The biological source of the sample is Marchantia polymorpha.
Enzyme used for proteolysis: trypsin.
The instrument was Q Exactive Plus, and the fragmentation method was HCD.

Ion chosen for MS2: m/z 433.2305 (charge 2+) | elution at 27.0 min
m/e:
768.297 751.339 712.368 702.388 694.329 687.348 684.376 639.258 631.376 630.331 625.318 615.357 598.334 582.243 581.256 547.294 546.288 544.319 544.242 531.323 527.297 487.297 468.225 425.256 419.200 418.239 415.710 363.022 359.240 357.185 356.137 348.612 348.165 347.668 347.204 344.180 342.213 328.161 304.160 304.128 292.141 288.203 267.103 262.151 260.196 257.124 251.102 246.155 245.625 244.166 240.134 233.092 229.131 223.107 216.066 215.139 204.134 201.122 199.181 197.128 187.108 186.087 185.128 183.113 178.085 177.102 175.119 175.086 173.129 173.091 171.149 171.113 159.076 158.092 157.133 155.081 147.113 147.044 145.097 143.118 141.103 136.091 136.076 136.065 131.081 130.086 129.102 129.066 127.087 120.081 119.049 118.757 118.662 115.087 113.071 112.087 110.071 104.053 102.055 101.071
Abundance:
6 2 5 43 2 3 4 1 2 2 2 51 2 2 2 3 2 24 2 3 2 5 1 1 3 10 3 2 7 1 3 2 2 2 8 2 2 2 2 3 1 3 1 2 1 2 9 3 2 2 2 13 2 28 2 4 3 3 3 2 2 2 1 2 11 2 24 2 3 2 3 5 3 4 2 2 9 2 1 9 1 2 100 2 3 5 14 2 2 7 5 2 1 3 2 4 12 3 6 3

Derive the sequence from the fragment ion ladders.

The precursor ion (m/z 433.2305, charge 2+) has a neutral mass of 864.446 Da.

From the C-terminus, the y series, with water plus one proton (19.018) as its origin:
y1 175.119: +156.101 = R
y2 288.203: +113.084 = L/I
y3 359.240: +71.037 = A
y4 487.297: +128.057 = Q
y5 544.319: +57.022 = G
y6 615.357: +71.038 = A
y7 702.388: +87.031 = S
Interval from the last y ion to the full peptide (MH+): 163.07 = Y

The spectrum matches YSAGQALR, whose calculated mass is 864.445 Da. Note that the steps do not separate L from I.

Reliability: almost certain, 99%
Fragment assignments: y1 (175.119), y2 (288.203), y3 (359.240), y4 (487.297), y5 (544.319), y6 (615.357), y7 (702.388), b2 (251.102), y1-NH3 (158.092), y3-NH3 (342.213), y5-NH3 (527.297), y6-NH3 (598.334), y7-H2O (684.376), b2-H2O (233.092), b3-H2O (304.128), a2 (223.107), internal AG (129.066), internal SA-CO (131.081), internal AL-CO (157.133), internal SA (159.076), internal AL (185.128), internal GQ (186.087), internal AGQ (257.124), internal AGQA (328.161), Imm-Q (101.071), Imm-R-NH3 (112.087), Imm-Y (136.076)
Probable second peptide in the scan: M(+15.99)AHPEGELATAR/3 at m/z 433.54, with y2 (246.155), y3 (347.204), b3 (356.137), y4 (418.239), y5 (531.323), b6 (639.258), b7 (768.297)